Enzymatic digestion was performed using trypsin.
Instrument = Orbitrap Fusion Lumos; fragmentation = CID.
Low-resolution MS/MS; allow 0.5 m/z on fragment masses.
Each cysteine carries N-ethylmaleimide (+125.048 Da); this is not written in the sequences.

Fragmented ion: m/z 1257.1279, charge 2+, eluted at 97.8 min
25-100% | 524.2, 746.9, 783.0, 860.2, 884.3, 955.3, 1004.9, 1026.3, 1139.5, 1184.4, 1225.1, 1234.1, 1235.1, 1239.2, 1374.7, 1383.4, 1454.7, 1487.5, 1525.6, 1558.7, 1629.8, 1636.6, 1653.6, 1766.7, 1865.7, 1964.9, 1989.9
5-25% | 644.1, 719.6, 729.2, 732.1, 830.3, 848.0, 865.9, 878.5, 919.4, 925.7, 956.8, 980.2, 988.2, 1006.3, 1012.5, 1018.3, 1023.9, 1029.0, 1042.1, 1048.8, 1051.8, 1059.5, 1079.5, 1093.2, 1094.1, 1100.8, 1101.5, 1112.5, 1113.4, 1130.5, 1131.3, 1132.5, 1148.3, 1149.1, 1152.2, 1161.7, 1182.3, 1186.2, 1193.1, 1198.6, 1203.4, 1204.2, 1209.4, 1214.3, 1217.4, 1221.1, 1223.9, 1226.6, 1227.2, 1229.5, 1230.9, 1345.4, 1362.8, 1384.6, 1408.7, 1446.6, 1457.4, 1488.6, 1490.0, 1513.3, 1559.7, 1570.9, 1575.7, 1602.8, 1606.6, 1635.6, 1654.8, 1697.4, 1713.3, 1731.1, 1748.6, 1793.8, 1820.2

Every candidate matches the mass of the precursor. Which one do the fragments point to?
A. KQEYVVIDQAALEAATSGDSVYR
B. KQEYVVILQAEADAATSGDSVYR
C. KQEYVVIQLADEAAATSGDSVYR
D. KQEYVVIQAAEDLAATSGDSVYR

(D)

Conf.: confident, 99%
Fragment matches: 1766.7 -> y17; 1653.6 -> y16; 955.3 -> y9; 1139.5 -> y11; 1454.7 -> y14; 1026.3 -> y10; 1525.6 -> y15; 1374.7 -> b12; 860.2 -> b7; 1865.7 -> y18; 884.3 -> y8; 524.2 -> y4; 1558.7 -> b14; 1989.9 -> b19; 1629.8 -> b15; 1383.4 -> y13; 783.0 -> y7; 1487.5 -> b13; 1964.9 -> y19; 1059.5 -> b9; 1130.5 -> b10; 1193.1 -> y22^2; 729.2 -> b6-H2O; 1112.5 -> b10-H2O; 1384.6 -> y13 isotope; 1488.6 -> b13 isotope; 1559.7 -> b14 isotope; 1654.8 -> y16 isotope